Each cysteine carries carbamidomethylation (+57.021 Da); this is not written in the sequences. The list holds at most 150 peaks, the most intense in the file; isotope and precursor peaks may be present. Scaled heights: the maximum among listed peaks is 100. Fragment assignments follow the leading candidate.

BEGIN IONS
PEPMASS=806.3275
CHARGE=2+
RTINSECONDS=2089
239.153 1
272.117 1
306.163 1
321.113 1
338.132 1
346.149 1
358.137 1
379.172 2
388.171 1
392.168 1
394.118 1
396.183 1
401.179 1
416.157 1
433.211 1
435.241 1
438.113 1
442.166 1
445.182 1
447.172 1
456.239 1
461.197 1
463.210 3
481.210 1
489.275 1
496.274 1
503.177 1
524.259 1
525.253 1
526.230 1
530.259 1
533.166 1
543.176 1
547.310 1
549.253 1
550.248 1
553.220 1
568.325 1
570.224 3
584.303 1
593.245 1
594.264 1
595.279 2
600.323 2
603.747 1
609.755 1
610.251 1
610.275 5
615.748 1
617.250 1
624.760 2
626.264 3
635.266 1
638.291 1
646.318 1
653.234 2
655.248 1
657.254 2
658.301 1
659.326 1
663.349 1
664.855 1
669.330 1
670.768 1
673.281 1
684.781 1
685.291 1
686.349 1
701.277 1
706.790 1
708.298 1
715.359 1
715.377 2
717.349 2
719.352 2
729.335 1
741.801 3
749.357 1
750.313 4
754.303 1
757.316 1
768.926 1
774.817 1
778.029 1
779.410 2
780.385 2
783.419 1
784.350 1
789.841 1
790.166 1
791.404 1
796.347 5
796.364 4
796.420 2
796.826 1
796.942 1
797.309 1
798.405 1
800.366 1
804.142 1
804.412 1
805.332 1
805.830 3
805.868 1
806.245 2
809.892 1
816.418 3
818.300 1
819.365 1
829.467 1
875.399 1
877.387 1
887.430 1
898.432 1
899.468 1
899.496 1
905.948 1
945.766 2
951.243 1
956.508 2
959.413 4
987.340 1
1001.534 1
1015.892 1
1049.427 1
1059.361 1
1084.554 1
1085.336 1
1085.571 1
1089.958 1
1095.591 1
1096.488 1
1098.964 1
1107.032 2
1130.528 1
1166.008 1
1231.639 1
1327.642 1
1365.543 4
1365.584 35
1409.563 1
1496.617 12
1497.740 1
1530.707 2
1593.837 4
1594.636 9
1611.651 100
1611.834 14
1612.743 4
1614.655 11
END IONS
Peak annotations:
m/z 416.157: internal-DHY
m/z 463.210: y3
m/z 593.245: y4-17
m/z 610.275: y4
m/z 626.264: y9-17^2
m/z 653.234: b6
m/z 655.248: b10^2
m/z 657.254: internal-YWFC
m/z 796.364: y5
m/z 797.309: parent-18^2
m/z 959.413: y6
m/z 1096.488: y7
m/z 1365.584: y10
m/z 1496.617: y11
m/z 1611.651: parent
Sequence: DMPGDHYWFCQR
Conf.: 99%
Mods: only the fixed ones; Molecular formula: C71H94N20O20S2; Calculated monoisotopic mass: 1610.6395 Da; Precursor error: +0.6 ppm; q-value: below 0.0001; Species: Caulobacter vibrioides

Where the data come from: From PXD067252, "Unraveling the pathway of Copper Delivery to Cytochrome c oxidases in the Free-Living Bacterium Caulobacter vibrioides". The biological source of the sample is Caulobacter vibrioides NA1000. Experimental condition: strain: NA1000; material: whole cells. Protein digestion was performed with trypsin. Instrument = timsTOF Pro.